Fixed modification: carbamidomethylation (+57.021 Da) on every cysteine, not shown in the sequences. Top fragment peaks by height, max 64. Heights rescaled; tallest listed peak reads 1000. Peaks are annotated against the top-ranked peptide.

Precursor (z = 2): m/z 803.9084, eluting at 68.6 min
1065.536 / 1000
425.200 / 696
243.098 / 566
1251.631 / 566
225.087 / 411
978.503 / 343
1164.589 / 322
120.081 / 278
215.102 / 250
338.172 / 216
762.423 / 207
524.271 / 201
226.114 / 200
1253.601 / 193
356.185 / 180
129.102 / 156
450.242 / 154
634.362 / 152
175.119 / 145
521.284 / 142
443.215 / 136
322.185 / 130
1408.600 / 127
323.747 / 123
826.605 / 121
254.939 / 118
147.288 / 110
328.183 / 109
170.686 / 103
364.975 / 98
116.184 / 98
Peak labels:
m/z 120.081: F immonium
m/z 175.119: y1
m/z 215.102: a2
m/z 225.087: b2-H2O
m/z 243.098: b2
m/z 322.185: y2
m/z 328.183: a3
m/z 338.172: b3-H2O
m/z 356.185: b3
m/z 425.200: b4-H2O
m/z 443.215: b4
m/z 450.242: y3
m/z 521.284: y4
m/z 524.271: b5-H2O
m/z 634.362: y5
m/z 762.423: y6
m/z 978.503: y8
m/z 1065.536: y9
m/z 1164.589: y10
m/z 1251.631: y11
Possible peptides: {"[+26.0157]-ESISVSSEQLAQFR": "highly likely"}
Calculated mass: 1605.7999 Da
Error: +1.5 ppm
Bonds covered: 11 of 13
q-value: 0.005
From protein: Carbonic anhydrase 1 (CA1, P00915)
Neutral mass: 1605.802 Da
Order not shown by the fragments: E1-S2, S7-E8

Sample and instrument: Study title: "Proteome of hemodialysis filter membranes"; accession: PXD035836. Sampled organism(s): Homo sapiens. Digestion was done with trypsin. The data were collected using HCD fragmentation.